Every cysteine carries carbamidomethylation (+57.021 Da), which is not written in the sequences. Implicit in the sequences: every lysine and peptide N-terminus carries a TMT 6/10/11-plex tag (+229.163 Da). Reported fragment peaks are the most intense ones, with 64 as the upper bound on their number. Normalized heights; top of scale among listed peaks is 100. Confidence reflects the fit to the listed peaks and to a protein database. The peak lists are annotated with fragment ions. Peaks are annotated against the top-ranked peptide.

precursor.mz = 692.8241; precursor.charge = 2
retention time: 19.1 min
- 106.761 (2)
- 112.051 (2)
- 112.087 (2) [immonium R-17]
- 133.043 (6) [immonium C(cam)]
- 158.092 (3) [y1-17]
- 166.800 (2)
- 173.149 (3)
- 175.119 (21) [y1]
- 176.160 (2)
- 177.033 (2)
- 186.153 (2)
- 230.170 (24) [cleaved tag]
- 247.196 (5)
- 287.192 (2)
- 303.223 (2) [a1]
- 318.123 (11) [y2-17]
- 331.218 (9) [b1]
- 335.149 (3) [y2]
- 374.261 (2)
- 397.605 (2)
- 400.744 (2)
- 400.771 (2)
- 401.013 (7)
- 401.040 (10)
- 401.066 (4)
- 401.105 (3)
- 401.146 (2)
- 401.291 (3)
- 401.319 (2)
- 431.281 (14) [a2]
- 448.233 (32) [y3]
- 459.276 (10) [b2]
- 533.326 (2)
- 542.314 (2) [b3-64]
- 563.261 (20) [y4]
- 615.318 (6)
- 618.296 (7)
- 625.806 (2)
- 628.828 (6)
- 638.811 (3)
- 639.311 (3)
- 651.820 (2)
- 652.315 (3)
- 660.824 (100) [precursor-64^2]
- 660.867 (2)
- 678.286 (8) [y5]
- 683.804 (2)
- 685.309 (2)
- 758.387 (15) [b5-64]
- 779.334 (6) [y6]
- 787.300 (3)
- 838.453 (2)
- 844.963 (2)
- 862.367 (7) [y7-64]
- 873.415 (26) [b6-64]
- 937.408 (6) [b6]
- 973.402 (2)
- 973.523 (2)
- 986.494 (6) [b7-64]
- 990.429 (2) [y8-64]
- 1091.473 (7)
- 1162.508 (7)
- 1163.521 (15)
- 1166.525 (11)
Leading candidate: TQM[+15.9949]TDDICR - very strong, 99%
Formula: C51[13C]4H94N15[15N]O21S2
Precursor mass error: +0.8 ppm
Backbone bonds with an ion: 8 of 8
Measured neutral mass: 1383.634 Da
Order not fixed by the main ion series: none

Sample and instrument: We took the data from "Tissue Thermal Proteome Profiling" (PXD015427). Sample origin: Rattus norvegicus. The protease here was trypsin. The peptide ions were fragmented by HCD; the mass spectrometer was Q Exactive.